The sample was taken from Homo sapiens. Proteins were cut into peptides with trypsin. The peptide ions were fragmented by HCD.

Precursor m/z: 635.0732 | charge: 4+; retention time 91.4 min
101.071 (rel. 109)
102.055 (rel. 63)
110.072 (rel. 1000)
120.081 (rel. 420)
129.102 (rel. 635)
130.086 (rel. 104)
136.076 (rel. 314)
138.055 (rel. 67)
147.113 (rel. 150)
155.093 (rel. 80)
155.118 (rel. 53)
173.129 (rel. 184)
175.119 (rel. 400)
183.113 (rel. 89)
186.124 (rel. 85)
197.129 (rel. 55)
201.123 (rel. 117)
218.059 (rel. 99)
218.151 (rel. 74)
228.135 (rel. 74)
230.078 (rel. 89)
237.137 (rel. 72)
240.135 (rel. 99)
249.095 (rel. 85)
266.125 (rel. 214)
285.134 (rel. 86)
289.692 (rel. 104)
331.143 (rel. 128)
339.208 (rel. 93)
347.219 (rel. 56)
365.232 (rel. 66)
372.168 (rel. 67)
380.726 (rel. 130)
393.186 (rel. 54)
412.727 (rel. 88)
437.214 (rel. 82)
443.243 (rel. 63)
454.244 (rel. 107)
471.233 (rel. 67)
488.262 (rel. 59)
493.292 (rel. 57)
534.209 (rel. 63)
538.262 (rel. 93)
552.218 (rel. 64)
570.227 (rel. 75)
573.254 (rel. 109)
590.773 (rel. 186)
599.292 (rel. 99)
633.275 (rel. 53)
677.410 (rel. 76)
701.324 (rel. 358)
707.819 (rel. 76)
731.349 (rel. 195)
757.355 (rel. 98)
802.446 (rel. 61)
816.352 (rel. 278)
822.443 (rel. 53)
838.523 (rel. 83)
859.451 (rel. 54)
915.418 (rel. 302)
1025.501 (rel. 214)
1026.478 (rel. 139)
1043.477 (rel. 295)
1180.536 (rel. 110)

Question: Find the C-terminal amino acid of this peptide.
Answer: Arginine, written R.

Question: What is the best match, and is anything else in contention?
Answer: {"KVHQLAM(+15.99)TVVSFHQVDYTFDR": 0.99}

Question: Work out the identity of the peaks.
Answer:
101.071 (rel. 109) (Q immonium)
102.055 (rel. 63) (?)
110.072 (rel. 1000) (H immonium)
120.081 (rel. 420) (F immonium)
129.102 (rel. 635) (?)
130.086 (rel. 104) (?)
136.076 (rel. 314) (Y immonium)
138.055 (rel. 67) (?)
147.113 (rel. 150) (?)
155.093 (rel. 80) (?)
155.118 (rel. 53) (?)
173.129 (rel. 184) (int. TV-CO)
175.119 (rel. 400) (y1)
183.113 (rel. 89) (int. TV-H2O)
186.124 (rel. 85) (?)
197.129 (rel. 55) (?)
201.123 (rel. 117) (int. TV)
218.059 (rel. 99) (?)
218.151 (rel. 74) (?)
228.135 (rel. 74) (int. QV)
230.078 (rel. 89) (?)
237.137 (rel. 72) (int. VH)
240.135 (rel. 99) (?)
249.095 (rel. 85) (?)
266.125 (rel. 214) (int. HQ)
285.134 (rel. 86) (int. FH)
289.692 (rel. 104) (?)
331.143 (rel. 128) (?)
339.208 (rel. 93) (b6++)
347.219 (rel. 56) (b3-H2O)
365.232 (rel. 66) (b3)
372.168 (rel. 67) (int. SFH)
380.726 (rel. 130) (?)
393.186 (rel. 54) (?)
412.727 (rel. 88) (b7++)
437.214 (rel. 82) (y3)
443.243 (rel. 63) (?)
454.244 (rel. 107) (b8-H2O++)
471.233 (rel. 67) (int. VSFH)
488.262 (rel. 59) (?)
493.292 (rel. 57) (b4)
534.209 (rel. 63) (?)
538.262 (rel. 93) (y4)
552.218 (rel. 64) (?)
570.227 (rel. 75) (?)
573.254 (rel. 109) (?)
590.773 (rel. 186) (y9++)
599.292 (rel. 99) (?)
633.275 (rel. 53) (?)
677.410 (rel. 76) (b6)
701.324 (rel. 358) (y5)
707.819 (rel. 76) (y11++)
731.349 (rel. 195) (?)
757.355 (rel. 98) (y12++)
802.446 (rel. 61) (?)
816.352 (rel. 278) (y6)
822.443 (rel. 53) (?)
838.523 (rel. 83) (?)
859.451 (rel. 54) (?)
915.418 (rel. 302) (y7)
1025.501 (rel. 214) (?)
1026.478 (rel. 139) (?)
1043.477 (rel. 295) (y8)
1180.536 (rel. 110) (y9)